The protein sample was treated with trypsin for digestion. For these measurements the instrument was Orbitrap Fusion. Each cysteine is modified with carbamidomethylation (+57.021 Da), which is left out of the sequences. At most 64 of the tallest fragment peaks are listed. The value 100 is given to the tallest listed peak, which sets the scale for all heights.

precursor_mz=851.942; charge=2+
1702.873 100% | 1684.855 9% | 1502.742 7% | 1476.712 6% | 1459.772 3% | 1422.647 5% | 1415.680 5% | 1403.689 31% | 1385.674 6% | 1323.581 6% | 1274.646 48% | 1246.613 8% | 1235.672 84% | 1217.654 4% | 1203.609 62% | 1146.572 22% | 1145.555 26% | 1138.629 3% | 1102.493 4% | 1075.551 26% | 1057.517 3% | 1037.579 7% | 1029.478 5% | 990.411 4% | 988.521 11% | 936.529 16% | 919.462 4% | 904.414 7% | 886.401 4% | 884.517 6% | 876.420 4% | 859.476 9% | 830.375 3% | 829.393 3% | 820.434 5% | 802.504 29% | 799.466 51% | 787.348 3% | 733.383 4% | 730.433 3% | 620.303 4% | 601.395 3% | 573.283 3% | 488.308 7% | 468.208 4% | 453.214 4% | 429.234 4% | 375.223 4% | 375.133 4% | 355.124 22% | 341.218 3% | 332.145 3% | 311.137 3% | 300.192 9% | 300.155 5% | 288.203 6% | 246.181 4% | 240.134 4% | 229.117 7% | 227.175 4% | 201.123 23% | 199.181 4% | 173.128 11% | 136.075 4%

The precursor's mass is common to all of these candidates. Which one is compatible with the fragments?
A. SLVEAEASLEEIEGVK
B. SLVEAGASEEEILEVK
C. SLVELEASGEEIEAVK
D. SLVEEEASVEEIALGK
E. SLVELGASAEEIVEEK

Option B: SLVEAGASEEEILEVK. How many b and y ions does each candidate match? 8 for A, 15 for B, 7 for C, 6 for D and 6 for E.

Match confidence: 99%
Fragment ions: a2+ 173.128, b2+ 201.123, y2+ 246.181, internal VEA 300.155, b3+ 300.192, y3+ 375.223, b4+ 429.234, y4+ 488.308, y5+ 601.395, y6+ 730.433, y7+ 859.476, y8+ 988.521, y9+ 1075.551, b11+ 1102.493, y11+ 1203.609, y12+ 1274.646, y13-H2O+ 1385.674, y13+ 1403.689, prec+ 1702.873